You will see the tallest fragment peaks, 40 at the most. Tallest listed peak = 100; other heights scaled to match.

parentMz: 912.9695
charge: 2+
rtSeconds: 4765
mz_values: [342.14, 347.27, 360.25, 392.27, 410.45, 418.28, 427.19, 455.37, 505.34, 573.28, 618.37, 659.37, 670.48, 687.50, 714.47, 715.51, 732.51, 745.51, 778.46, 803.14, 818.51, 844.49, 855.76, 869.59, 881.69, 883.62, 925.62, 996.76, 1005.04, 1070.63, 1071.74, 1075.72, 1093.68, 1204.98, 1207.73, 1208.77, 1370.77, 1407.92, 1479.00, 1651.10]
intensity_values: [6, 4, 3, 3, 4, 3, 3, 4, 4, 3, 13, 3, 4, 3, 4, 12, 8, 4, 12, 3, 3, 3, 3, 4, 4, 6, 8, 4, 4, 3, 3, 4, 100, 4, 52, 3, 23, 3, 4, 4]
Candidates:
  VELLYNPAFC[Carbamidomethyl]SLATAR [confident]
Formula: C82H129N21O24S; Matched intensity: 77%; Bonds covered: 8 of 15; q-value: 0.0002; Protein match: Uncharacterized protein (LOC114114921, A0AC11BZ43); Protein positions: 863-878; Species: Ovis aries; Residues the ladder does not order: V1-L4, P7-A8, C10-L12, T14-A15
Annotation: y3 347.27 | y4 418.28 | y7 778.46 | y8 925.62 | y10 1093.68 | y11 1207.73 | y12 1370.77 | b4 455.37 | b6 732.51 | b12 1407.92 | b13 1479.00 | b15 1651.10 | y10-H2O 1075.72 | b6-H2O 714.47 | b6-NH3 715.51 | b8-NH3 883.62 | b5 or y6 618.37 | y11 isotope 1208.77

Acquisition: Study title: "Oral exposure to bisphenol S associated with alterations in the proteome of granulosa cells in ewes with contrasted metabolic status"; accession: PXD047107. The sample derives from Ovis aries. The enzyme used for digestion was trypsin. Instrument = LTQ Orbitrap Velos. Fragment masses are of low resolution, good to about 0.5 m/z.